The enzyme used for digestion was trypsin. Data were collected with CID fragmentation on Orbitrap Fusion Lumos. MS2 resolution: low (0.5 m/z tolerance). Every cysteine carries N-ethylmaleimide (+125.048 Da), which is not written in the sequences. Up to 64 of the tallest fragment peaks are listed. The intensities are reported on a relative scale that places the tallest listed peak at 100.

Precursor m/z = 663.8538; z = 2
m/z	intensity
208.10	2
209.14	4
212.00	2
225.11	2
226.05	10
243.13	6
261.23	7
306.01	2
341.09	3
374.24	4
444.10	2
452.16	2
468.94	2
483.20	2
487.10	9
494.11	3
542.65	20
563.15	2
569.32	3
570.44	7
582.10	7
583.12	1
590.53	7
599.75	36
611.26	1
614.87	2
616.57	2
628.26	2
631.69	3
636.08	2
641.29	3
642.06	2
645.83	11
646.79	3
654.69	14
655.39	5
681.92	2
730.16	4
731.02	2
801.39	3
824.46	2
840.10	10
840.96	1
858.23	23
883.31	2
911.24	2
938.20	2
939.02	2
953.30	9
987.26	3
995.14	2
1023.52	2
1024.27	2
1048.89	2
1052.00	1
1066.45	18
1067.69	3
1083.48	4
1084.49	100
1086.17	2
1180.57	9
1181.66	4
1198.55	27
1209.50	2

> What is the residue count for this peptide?
Its length is 12 residues.

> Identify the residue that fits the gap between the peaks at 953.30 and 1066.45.
The gap is 113.15, which matches leucine or isoleucine (L/I), residue mass 113.08.

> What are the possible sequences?
KNPEGANEIINK, very high, 99%

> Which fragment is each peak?
225.11 -> b2-H2O, 226.05 -> b2-NH3, 261.23 -> y2, 374.24 -> y3, 452.16 -> b4-NH3, 487.10 -> y4, 494.11 -> y9++, 542.65 -> y10++, 569.32 -> a6, 599.75 -> y11++, 654.69 -> p-H2O++, 730.16 -> y6, 731.02 -> y6 isotope, 801.39 -> y7, 840.10 -> b8, 840.96 -> b8 isotope, 858.23 -> y8, 953.30 -> b9, 987.26 -> y9, 1066.45 -> b10, 1084.49 -> y10, 1180.57 -> b11, 1181.66 -> b11 isotope, 1198.55 -> y11